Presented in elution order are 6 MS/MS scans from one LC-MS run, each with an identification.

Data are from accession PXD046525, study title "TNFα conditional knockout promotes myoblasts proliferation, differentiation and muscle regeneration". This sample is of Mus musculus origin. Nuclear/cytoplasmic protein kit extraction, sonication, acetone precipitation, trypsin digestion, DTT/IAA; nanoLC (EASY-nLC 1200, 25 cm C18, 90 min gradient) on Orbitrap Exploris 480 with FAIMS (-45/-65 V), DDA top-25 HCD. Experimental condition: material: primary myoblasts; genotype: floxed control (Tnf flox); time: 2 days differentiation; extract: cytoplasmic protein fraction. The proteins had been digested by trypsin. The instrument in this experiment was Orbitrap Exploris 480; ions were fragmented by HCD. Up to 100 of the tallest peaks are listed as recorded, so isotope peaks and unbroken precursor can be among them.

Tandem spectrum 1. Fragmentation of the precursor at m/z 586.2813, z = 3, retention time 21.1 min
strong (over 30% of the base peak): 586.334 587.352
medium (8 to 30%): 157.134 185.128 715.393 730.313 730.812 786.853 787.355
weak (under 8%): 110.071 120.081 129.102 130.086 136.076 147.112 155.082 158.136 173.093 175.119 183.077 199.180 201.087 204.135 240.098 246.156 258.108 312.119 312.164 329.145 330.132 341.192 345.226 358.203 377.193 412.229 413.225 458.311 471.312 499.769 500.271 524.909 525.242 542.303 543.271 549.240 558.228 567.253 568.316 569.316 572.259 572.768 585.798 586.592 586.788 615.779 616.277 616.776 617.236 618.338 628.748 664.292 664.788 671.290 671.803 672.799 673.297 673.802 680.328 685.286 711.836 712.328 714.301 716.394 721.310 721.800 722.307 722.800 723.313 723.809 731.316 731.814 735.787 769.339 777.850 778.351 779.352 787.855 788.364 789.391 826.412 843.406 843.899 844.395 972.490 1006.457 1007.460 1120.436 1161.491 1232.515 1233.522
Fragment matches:
y1 147.11
y2 204.14
y3 341.19
y4 412.23
y5 543.27
y6 680.33
y7 843.41
y8 1006.46
y9^2 572.26
y10^2 615.78
y11^2 672.80
y12^2 730.31
y13^2 786.85
y13^3 524.91
b2 185.13
b11^2 673.30
y1-H2O 129.10
y1-NH3 130.09
y12-H2O^2 721.31
y12-NH3^2 721.80
y13-H2O^2 777.85
y13-NH3^2 778.35
b11-H2O^2 664.29
a2 157.13
immonium H 110.07
immonium Y 136.08
a2 M+1 158.14
y13^3 M+1 525.24
y10^2 M+1 616.28
y10^2 M+2 616.78
b11-H2O^2 M+1 664.79
b11^2 M+1 673.80
y12-NH3^2 M+1 722.31
y12^2 M+1 730.81
y12^2 M+2 731.32
y12^2 M+3 731.81
y13^2 M+1 787.36
y13^2 M+2 787.86
y13^2 M+3 788.36
y8 M+1 1007.46
Top candidate: ALLN[Deamidated]NSHYYHMAHGK [0.85]; else ALLNN[Deamidated]SHYYHMAHGK [0.15]
Modifications: deamidation on N4
Explained intensity: 42%

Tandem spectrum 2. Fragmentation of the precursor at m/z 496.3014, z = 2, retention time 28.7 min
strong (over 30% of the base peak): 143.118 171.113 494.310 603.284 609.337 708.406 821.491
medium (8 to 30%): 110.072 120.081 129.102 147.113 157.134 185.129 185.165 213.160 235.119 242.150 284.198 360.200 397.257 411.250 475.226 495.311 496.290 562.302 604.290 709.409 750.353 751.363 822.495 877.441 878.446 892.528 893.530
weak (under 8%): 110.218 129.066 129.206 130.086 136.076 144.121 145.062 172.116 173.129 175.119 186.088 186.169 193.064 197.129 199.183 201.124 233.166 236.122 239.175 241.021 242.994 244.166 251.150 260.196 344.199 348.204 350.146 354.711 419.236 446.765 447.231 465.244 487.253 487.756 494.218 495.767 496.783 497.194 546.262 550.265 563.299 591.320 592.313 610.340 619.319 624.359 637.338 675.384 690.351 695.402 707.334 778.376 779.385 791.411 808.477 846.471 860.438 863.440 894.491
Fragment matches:
y1 147.11
y2 260.20
y3 397.26
y4 494.31
y5 609.34
y6 708.41
y6^2 354.71
y7 821.49
y7^2 411.25
y8 892.53
y8^2 446.77
b2 171.11
b3 284.20
y1-H2O 129.10
y1-NH3 130.09
y5-NH3 592.31
a2 143.12
AI-CO internal 157.13
AI internal 185.13
IV-CO internal 185.17
IV internal 213.16
PH internal 235.12
HI internal 251.15
PHI internal 348.20
DPH internal 350.15
immonium H 110.07
a2 M+1 144.12
b2 M+1 172.12
IV-CO internal M+1 186.17
PH internal M+1 236.12
y4 M+1 495.31
y5 M+1 610.34
y6 M+1 709.41
y7 M+1 822.50
y8 M+1 893.53
Top candidate: VAIVDPHIK [0.99]
Modifications: none
Explained intensity: 63%

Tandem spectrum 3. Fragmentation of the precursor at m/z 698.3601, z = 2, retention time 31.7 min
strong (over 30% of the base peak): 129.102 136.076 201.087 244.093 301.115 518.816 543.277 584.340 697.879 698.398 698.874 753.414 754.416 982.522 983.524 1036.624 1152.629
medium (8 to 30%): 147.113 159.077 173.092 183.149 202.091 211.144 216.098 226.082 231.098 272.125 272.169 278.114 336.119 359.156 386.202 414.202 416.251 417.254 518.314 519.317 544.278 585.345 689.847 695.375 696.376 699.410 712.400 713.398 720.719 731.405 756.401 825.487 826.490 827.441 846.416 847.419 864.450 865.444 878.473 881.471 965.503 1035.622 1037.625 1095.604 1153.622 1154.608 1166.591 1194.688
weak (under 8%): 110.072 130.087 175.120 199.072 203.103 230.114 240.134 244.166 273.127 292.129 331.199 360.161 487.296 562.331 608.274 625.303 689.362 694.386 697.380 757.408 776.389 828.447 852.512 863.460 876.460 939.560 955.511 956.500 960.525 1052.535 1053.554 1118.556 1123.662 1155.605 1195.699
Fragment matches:
y1 147.11
y2 244.17
y3 331.20
y5 543.28
y7 753.41
y8 881.47
y9 982.52
y10 1095.60
y11 1152.63
b2 244.09
b3 301.12
b4 414.20
y1-H2O 129.10
y1-NH3 130.09
y8-H2O 863.46
y8-NH3 864.45
y9-NH3 965.50
b2-H2O 226.08
a2 216.10
a4 386.20
parent-NH3^2 689.85
y5 M+1 544.28
y7 M+1 754.42
y9 M+1 983.52
y11 M+1 1153.62
Top candidate: NEGITQPLPDSPK [0.99]
Modifications: none
Explained intensity: 39%

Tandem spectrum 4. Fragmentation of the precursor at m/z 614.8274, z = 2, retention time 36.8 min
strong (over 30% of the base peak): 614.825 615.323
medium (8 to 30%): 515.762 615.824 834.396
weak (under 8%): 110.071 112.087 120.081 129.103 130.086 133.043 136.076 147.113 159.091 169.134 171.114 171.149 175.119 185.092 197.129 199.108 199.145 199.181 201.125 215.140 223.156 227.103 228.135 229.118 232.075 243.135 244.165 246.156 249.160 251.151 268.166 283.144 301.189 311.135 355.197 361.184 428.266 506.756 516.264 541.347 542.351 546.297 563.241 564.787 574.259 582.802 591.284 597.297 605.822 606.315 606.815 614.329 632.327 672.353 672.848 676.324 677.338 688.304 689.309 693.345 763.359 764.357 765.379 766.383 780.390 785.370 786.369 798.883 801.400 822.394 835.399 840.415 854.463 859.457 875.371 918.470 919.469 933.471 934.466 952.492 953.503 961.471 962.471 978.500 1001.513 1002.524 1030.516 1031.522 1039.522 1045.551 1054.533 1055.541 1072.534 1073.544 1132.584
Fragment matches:
y1 175.12
y2 246.16
y3 361.18
y5 563.24
y6 676.32
y7 763.36
y8 834.40
y9 933.47
y10 1030.52
y10^2 515.76
b2 199.15
b11 1054.53
y10-H2O^2 506.76
a2 171.15
parent-H2O^2 605.82
parent-NH3^2 606.32
VP-CO internal 169.13
VA internal 171.11
VP internal 197.13
SL internal 201.13
PVA internal 268.17
PVAS internal 355.20
immonium R-NH3 112.09
y10^2 M+1 516.26
parent-NH3^2 M+1 606.82
y7 M+1 764.36
y8 M+1 835.40
y9 M+1 934.47
y10 M+1 1031.52
b11 M+1 1055.54
Top candidate: VVPVASLSDDAR [0.90]
Modifications: none
Explained intensity: 29%

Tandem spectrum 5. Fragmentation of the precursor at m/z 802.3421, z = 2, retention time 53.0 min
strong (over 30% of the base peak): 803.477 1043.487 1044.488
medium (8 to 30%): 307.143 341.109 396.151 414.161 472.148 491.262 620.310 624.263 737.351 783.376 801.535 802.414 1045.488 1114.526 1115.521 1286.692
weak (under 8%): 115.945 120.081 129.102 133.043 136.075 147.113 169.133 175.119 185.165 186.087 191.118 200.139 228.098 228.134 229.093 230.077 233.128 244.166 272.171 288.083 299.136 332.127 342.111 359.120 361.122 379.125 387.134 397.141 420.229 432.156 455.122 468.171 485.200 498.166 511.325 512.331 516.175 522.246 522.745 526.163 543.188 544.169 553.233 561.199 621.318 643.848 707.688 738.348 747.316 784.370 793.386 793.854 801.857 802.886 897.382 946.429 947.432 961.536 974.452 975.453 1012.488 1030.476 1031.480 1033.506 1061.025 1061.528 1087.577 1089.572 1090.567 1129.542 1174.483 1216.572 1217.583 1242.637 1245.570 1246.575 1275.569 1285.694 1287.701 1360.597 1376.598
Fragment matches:
y1 147.11
y2 307.14
y3 420.23
y4 491.26
y5 620.31
y6 783.38
y7 946.43
y8 1043.49
y8^2 522.25
y9 1114.53
y10 1245.57
y11 1360.60
b3 359.12
b5 561.20
y1-H2O 129.10
b3-H2O 341.11
b4-H2O 472.15
b5-H2O 543.19
b5-NH3 544.17
NN[Deamidated] internal 230.08
NN[Deamidated]MA internal 432.16
PYYE internal 553.23
PYYEAL internal 737.35
immonium C(cam) 133.04
immonium Y 136.08
b3-H2O M+1 342.11
y8^2 M+1 522.75
y5 M+1 621.32
PYYEAL internal M+1 738.35
y7 M+1 947.43
y8 M+1 1044.49
y8 M+2 1045.49
y9 M+1 1115.52
y10 M+1 1246.58
Top candidate: ENN[Deamidated]MAPYYEALC[Carbamidomethyl]K [0.95]
Modifications: deamidation on N3 and carbamidomethylation on C12
Explained intensity: 52%

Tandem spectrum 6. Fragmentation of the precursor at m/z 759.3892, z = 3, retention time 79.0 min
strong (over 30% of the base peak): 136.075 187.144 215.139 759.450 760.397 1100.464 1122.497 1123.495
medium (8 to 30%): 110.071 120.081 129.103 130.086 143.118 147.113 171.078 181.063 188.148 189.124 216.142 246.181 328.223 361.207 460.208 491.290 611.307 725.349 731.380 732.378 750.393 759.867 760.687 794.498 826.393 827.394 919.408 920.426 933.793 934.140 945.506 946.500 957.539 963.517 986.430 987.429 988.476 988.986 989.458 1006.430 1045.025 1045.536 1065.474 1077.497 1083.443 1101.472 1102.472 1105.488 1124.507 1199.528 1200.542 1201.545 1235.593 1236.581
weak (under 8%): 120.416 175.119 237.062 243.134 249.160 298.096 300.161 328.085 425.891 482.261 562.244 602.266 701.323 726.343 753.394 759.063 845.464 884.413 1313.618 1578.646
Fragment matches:
y1 147.11
y2 246.18
y3 361.21
y5 611.31
y6 725.35
y7 826.39
y8 986.43
y9 1100.46
y10 1199.53
b2 215.14
b3 328.22
b4 491.29
b9 963.52
y1-H2O 129.10
y1-NH3 130.09
y9-NH3 1083.44
y16-NH3^2 884.41
b9-H2O 945.51
b9-NH3 946.50
a2 187.14
immonium Y 136.08
a2 M+1 188.15
b2 M+1 216.14
y7 M+1 827.39
y8 M+1 987.43
y9 M+1 1101.47
y9 M+2 1102.47
Top candidate: TILYSVANTLVNC[Carbamidomethyl]TNSYDVK as its M+1 isotope [0.90]
Modifications: carbamidomethylation on C13
Explained intensity: 44%